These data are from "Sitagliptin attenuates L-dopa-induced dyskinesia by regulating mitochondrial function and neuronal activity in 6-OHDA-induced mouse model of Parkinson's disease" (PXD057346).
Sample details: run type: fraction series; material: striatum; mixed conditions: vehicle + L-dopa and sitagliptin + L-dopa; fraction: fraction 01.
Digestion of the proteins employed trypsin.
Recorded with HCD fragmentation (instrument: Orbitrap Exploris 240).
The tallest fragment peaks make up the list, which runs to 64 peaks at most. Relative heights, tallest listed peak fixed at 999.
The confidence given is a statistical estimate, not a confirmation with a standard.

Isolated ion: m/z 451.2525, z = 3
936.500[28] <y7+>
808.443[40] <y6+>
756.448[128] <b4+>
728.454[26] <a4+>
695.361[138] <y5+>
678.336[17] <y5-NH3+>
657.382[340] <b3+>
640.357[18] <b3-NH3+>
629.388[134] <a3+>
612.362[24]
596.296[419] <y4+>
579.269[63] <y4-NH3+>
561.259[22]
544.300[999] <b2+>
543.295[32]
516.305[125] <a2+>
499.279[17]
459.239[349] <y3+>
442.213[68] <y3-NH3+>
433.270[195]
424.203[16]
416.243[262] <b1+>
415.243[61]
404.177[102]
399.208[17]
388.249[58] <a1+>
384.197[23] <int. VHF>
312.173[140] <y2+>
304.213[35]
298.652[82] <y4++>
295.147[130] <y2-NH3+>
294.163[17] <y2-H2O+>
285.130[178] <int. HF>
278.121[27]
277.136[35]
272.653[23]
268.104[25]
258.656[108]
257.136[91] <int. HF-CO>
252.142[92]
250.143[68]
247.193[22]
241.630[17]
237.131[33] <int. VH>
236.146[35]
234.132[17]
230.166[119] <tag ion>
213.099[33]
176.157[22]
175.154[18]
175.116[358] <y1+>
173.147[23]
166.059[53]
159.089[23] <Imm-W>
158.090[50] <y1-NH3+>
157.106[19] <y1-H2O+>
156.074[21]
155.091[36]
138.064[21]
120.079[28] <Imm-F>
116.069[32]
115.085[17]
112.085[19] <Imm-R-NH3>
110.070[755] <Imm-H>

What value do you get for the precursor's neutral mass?
1350.736 Da, which is the difference m/z − 1.00728 multiplied by 3.

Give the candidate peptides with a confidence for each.
[+229.1629]-WQIVHFHR (prob. 99%)

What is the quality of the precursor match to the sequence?
Calculation gives m/z 451.2577, hence an error of -11.5 ppm.

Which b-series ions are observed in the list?
b1, b2, b3 and b4.